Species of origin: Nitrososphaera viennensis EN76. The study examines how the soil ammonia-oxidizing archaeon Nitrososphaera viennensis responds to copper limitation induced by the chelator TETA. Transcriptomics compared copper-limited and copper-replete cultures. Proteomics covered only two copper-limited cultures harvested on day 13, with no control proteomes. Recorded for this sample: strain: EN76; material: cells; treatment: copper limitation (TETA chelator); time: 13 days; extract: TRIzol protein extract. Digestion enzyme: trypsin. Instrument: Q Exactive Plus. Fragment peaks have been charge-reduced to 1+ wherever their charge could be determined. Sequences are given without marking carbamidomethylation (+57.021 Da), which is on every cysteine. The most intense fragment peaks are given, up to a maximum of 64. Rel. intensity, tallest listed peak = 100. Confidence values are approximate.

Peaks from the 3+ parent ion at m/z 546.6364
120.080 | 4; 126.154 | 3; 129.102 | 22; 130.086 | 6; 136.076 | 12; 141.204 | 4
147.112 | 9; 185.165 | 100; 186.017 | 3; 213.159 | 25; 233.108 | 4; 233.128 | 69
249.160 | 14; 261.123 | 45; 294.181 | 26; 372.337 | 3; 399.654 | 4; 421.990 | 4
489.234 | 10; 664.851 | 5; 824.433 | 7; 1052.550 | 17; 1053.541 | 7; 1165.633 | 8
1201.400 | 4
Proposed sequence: VLPYIDICKIEFK (confidence 99%)
Modified residues: only the fixed ones
Calculated monoisotopic mass: 1636.8899 Da
Precursor error: -1.5 ppm
Source protein: 7-carboxy-7-deazaguanine synthase (queE, A0A060HQZ9)
Species: Nitrososphaera viennensis
Order not fixed by the main ion series: V1-L2, D6-I7, C8-E11
Labelled peaks:
120.080 | 4 (immonium F); 126.154 | 3 (unknown); 129.102 | 22 (y1-H2O); 130.086 | 6 (y1-NH3); 136.076 | 12 (immonium Y); 141.204 | 4 (unknown)
147.112 | 9 (y1); 185.165 | 100 (a2); 186.017 | 3 (unknown); 213.159 | 25 (b2); 233.108 | 4 (unknown); 233.128 | 69 (int. PY-CO)
249.160 | 14 (unknown); 261.123 | 45 (int. PY); 294.181 | 26 (y2); 372.337 | 3 (unknown); 399.654 | 4 (unknown); 421.990 | 4 (unknown)
489.234 | 10 (int. PYID); 664.851 | 5 (y10^2); 824.433 | 7 (y6); 1052.550 | 17 (y8); 1053.541 | 7 (unknown); 1165.633 | 8 (y9)
1201.400 | 4 (unknown)